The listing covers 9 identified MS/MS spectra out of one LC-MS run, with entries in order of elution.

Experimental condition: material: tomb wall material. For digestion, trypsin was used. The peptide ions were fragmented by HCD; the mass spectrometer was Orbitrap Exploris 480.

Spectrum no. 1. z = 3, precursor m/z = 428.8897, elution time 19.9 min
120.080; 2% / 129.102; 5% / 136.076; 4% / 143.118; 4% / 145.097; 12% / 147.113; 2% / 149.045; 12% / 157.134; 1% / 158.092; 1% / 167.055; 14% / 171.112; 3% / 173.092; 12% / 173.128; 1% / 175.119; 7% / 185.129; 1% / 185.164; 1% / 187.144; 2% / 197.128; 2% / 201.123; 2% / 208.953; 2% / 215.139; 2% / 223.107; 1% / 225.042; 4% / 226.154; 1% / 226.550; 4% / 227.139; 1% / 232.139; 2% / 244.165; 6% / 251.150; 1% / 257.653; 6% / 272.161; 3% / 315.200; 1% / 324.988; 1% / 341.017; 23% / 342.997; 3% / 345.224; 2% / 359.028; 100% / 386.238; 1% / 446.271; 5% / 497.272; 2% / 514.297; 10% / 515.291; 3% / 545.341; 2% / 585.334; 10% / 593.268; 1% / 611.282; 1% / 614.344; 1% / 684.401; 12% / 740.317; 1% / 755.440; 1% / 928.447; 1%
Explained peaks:
175.119: y1 +R
232.139: y2 +G
345.224: y3 +I
446.271: y4 +T
545.341: y5 +V
251.150: b2 +LH
611.282: b6
740.317: b7 +E
158.092: y1-NH3
593.268: b6-H2O
What it could be: {"LHGSDTEVTIGR": "90%"}

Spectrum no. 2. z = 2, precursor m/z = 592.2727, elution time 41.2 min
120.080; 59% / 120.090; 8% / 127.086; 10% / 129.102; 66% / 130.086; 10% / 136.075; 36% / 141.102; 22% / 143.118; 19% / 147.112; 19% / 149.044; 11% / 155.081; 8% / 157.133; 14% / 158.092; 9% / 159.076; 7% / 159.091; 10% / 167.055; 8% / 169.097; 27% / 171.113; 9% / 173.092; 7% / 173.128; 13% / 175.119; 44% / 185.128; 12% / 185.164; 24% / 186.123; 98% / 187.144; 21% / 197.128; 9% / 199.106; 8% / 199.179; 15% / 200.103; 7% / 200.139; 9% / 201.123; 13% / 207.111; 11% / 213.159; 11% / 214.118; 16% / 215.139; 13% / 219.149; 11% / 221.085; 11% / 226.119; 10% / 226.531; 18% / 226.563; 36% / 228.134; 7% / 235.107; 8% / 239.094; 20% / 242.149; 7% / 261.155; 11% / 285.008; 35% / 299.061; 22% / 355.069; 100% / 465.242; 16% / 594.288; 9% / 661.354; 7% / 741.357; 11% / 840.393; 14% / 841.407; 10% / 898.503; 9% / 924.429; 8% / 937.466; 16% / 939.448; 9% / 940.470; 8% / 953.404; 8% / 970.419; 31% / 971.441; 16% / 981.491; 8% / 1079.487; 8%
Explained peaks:
147.112: y1 +K
261.155: y2 +N
465.242: y4 +GF
594.288: y5 +E
741.357: y6 +F
970.419: y8 +ND
214.118: b2 +NV
129.102: y1-H2O
130.086: y1-NH3
953.404: y8-NH3
186.123: a2
120.080: imm(F)
What it could be: {"NVNDFEGFNK": "99%"}

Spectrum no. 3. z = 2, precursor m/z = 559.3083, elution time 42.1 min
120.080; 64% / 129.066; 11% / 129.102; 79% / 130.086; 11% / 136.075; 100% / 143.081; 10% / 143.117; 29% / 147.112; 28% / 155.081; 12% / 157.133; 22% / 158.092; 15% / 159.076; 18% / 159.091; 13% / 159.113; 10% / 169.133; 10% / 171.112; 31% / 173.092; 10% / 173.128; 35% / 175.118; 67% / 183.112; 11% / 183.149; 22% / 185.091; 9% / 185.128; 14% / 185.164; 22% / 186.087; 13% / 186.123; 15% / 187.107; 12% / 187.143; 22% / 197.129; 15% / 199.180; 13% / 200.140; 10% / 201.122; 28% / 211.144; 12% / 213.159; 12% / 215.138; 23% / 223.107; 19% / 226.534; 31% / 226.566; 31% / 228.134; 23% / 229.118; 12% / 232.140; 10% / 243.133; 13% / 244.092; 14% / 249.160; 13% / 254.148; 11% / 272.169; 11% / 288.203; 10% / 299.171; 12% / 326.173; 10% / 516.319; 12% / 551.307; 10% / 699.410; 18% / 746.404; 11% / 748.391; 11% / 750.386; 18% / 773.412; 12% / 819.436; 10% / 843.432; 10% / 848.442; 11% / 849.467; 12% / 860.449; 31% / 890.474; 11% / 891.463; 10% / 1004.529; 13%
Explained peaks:
147.112: y1 +K
516.319: y5
748.391: y7 +TM
819.436: y8 +A
890.474: y9 +A
1004.529: y10 +N
228.134: b2 +IN
299.171: b3 +A
129.102: y1-H2O
130.086: y1-NH3
201.122: y2-NH3
200.140: a2
What it could be: {"INAATMLGQAK": "90%"}

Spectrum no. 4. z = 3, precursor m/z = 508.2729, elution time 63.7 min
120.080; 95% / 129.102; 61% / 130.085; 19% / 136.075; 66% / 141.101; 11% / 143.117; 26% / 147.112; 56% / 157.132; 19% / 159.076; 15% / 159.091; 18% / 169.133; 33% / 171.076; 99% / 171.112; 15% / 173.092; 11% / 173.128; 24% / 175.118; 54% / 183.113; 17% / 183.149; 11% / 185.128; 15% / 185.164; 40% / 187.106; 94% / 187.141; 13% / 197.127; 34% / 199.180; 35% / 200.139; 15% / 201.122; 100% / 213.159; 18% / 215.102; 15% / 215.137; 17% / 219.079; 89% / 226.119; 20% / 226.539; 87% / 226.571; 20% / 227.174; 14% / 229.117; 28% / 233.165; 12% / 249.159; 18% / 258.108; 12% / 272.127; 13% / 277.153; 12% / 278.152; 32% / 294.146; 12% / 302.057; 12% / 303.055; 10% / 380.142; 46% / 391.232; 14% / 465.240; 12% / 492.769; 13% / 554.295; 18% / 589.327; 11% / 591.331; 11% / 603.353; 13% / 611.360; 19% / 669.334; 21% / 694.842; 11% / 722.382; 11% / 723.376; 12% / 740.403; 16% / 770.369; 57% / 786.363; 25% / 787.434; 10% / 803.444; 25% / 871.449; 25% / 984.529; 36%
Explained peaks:
175.118: y1 +R
611.360: y5
740.403: y6 +E
871.449: y7 +M
984.529: y8 +L
492.769: y8^2+
215.102: b2 +DV
272.127: b3 +G
723.376: y6-NH3
187.106: a2
What it could be: {"DVGAPVLMEHVISR": "99%"}

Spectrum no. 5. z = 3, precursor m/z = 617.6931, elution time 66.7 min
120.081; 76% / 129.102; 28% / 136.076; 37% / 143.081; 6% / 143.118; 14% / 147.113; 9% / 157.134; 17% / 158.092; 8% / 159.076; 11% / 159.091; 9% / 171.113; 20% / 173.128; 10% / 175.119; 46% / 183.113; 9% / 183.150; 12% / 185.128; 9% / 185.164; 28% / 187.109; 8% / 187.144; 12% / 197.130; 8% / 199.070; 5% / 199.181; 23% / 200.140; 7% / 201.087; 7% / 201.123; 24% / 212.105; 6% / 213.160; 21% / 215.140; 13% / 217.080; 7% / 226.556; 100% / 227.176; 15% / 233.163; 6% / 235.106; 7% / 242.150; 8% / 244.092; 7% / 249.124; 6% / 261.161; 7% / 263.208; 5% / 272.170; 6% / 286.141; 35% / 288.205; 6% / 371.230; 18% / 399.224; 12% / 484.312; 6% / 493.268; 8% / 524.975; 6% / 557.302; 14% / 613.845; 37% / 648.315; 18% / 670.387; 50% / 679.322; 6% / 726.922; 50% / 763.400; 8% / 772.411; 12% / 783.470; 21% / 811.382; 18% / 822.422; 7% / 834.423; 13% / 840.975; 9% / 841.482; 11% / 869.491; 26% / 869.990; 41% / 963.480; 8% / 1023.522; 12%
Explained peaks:
175.119: y1 +R
288.205: y2 +I
772.411: y6
493.268: y8^2+ +GR
557.302: y9^2+ +Q
613.845: y10^2+ +L
670.387: y11^2+ +I
726.922: y12^2+ +L
783.470: y13^2+ +L
840.975: y14^2+ +D
869.491: y15^2+ +G
171.113: b2 +IG
286.141: b3 +D
399.224: b4 +L
158.092: y1-NH3
143.118: a2
371.230: a4
841.482: y14^2+ isotope
869.990: y15^2+ isotope
What it could be: {"IGDLLILQGRPC(cam)QVIR": "99%"}

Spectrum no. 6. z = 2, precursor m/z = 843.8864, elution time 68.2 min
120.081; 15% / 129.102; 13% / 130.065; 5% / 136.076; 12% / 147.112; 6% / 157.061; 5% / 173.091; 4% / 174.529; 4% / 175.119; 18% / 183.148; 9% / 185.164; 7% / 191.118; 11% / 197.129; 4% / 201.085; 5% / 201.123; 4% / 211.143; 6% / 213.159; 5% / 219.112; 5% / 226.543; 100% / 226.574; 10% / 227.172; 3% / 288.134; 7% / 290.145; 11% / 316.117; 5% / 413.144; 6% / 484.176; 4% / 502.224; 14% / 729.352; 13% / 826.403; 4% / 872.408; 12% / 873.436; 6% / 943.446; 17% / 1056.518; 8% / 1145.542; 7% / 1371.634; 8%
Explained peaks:
175.119: y1 +R
290.145: y2 +D
502.224: y4 +PD
729.352: y6 +QV
943.446: y8 +VD
1371.634: y12
413.144: b3-H2O
484.176: b4-H2O
288.134: a2
What it could be: {"EWDAEIVDQVPDDR": "99%"}

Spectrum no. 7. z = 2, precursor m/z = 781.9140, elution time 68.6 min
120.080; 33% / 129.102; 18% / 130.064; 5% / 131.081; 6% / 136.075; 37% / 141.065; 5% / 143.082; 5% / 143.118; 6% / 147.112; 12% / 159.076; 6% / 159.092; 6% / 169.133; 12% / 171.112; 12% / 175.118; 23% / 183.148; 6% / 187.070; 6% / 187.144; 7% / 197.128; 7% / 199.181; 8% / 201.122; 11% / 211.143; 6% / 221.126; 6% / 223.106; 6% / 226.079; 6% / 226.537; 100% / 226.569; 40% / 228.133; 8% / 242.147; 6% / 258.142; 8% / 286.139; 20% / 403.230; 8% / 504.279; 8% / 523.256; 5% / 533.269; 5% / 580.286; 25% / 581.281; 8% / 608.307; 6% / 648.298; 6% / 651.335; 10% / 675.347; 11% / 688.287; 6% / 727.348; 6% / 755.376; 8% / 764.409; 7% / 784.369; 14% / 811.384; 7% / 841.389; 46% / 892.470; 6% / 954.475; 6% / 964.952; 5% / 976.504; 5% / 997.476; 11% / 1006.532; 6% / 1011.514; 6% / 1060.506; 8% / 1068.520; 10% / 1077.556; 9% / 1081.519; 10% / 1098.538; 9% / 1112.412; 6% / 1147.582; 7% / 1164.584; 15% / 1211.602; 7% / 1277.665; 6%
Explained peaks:
147.112: y1 +K
403.230: y4 +AQG
504.279: y5 +T
651.335: y6 +F
1006.532: y10
1077.556: y11 +A
1164.584: y12 +S
1277.665: y13 +L
286.139: b3 +GDL
129.102: y1-H2O
1147.582: y12-NH3
258.142: a3
120.080: imm(F)
What it could be: {"GDLLSANGAIFTAQGK": "99%"}

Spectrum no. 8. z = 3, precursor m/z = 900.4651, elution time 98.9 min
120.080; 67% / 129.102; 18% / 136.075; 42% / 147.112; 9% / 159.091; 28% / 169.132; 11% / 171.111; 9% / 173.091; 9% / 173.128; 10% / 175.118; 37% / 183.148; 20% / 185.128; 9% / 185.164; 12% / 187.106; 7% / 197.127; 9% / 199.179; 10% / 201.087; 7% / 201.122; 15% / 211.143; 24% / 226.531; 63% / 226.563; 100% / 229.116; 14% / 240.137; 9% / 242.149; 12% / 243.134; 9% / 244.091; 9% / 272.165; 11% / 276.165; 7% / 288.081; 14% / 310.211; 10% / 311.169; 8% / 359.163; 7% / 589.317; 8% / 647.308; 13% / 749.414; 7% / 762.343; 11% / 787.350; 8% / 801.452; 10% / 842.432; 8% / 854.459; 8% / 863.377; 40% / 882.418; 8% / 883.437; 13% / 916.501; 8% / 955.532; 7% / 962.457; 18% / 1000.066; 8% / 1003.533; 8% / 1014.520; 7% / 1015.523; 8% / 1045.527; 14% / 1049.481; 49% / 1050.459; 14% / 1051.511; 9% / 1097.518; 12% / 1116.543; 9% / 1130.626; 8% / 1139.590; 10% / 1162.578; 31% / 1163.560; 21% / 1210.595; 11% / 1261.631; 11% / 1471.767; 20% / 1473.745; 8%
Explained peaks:
175.118: y1 +R
647.308: y6
762.343: y7 +D
863.377: y8 +T
962.457: y9 +V
1049.481: y10 +S
1162.578: y11 +L
1261.631: y12 +V
1471.767: y14 +PL
288.081: b3 +DGD
787.350: b8
882.418: b9-H2O
1097.518: b12-H2O
1210.595: b13-H2O
310.211: int PLV
What it could be: {"DGDVATEVIGGTLPLVLSVTDQSGEAR": "90%"}

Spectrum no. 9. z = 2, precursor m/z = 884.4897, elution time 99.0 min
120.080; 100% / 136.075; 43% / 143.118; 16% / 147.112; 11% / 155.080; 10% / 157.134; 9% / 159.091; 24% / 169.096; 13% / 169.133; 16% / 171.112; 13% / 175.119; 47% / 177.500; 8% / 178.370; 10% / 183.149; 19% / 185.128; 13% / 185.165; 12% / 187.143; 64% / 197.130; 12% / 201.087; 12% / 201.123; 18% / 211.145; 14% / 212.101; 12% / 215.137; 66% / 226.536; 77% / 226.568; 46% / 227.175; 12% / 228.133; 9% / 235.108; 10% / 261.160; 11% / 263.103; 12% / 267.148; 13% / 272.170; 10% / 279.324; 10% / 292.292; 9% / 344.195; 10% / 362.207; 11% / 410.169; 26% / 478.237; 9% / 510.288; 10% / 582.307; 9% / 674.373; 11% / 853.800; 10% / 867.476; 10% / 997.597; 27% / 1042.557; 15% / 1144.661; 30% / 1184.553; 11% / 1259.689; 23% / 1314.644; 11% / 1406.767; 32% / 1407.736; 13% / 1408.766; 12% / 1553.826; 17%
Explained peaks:
175.119: y1 +R
674.373: y6
997.597: y9 +LPL
1144.661: y10 +F
1259.689: y11 +D
1406.767: y12 +F
1553.826: y13 +F
215.137: b2 +TL
362.207: b3 +F
867.476: y8-NH3
197.130: b2-H2O
344.195: b3-H2O
187.143: a2
143.118: int LG-CO
171.112: int LG
183.149: int LP-CO
201.123: int LS
211.145: int LP
235.108: int FD-CO
261.160: int LF
263.103: int FD
410.169: int FFD
120.080: imm(F)
What it could be: {"TLFFDFLPLSLGEIR": "99%"}